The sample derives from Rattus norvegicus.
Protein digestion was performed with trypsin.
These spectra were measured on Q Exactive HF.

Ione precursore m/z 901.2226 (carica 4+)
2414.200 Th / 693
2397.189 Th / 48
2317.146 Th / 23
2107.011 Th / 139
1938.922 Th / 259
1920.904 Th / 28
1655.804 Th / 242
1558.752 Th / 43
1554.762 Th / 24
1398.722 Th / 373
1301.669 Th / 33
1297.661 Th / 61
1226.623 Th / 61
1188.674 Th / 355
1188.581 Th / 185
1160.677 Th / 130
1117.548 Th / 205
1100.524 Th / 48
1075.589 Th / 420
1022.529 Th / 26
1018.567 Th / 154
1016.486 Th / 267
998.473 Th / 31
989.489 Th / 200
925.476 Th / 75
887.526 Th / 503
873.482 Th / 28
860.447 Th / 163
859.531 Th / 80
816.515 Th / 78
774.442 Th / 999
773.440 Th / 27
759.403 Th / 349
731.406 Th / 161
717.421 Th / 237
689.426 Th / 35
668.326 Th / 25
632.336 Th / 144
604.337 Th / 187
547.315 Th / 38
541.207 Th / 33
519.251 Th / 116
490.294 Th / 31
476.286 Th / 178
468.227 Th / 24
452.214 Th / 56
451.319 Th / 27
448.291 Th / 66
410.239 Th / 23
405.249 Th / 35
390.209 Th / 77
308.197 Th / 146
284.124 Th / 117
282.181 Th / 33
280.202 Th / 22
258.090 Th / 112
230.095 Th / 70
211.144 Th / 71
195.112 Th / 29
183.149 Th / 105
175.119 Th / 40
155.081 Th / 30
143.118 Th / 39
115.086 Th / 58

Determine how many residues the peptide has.
Its length is 33 residues.

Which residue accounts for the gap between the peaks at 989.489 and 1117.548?
The residue mass of glutamine (Q) is 128.059, which matches the gap of 128.059.

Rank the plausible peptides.
[+304.2071]-GGAGGLGIMGLPPLPAPGEPC[+57.0215]PLAQEEVIETNR
Match confidence: high

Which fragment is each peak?
774.442 b7+
2414.200 y22+
887.526 b8+
1075.589 b10+
1398.722 y12+
1188.674 b11+
1938.922 y17+
1655.804 y14+
717.421 b6+
1117.548 y9+
989.489 y8+
604.337 b5+
1188.581 y10+
476.286 internal PPLPA
860.447 y7+
731.406 y6+
1018.567 b9+
308.197 internal LPP
632.336 y5+
2107.011 y19+
1160.677 a11+
284.124 internal PGE
519.251 y4+
258.090 internal PC[+57.0215]
183.149 internal LP-CO
859.531 a8+
390.209 y3+
211.144 internal LP
230.095 internal PC[+57.0215]-CO
452.214 internal PAPGE
1100.524 y9-NH3+
2397.189 y22-NH3+
1558.752 y13+
175.119 y1+
547.315 b4+
405.249 internal PPLP
689.426 a6+
1301.669 y11+
541.207 internal PGEPC[+57.0215]
282.181 internal LPA
490.294 b3+
155.081 internal PG
195.112 internal PP
1920.904 y17-H2O+
668.326 internal PLAQEE
468.227 internal PC[+57.0215]PL
2317.146 y21+
410.239 internal PLAQ